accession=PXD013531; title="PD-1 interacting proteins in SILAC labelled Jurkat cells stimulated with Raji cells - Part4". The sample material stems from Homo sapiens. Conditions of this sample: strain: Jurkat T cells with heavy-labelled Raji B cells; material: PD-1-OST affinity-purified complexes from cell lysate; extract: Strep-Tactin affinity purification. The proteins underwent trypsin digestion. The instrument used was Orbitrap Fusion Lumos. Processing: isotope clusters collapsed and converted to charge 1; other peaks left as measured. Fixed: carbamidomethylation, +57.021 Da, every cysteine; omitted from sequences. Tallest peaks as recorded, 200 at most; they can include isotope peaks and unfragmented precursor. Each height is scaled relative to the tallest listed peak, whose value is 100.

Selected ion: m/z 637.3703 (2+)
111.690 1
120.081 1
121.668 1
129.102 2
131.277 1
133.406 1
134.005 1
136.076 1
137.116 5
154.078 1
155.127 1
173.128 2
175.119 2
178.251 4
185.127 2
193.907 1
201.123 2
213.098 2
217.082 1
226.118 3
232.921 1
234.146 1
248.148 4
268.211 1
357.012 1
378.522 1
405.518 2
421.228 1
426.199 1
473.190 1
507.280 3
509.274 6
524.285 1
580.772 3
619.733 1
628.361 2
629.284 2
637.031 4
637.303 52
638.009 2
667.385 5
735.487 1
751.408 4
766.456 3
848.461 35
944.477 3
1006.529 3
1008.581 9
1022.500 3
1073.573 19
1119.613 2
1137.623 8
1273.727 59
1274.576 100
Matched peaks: y1-H2O (137.116); y1 (155.127); b2-H2O (248.148); y2 (268.211); precursor-H2O++ (628.361); y6 (667.385); y7 (766.456); b9 (1006.529); y9 (1008.581); b10 (1119.613); y10 (1137.623); precursor (1273.727)
Rank 1: K[Label:13C(6)15N(2)]EELVAEQALK[Label:13C(6)15N(2)], probability 45%; else K[Label:13C(6)15N(2)]EELVAEQAIK[Label:13C(6)15N(2)], probability 45%
These differ only by I and L, which have the same mass.
Neutral mass: 1272.726 Da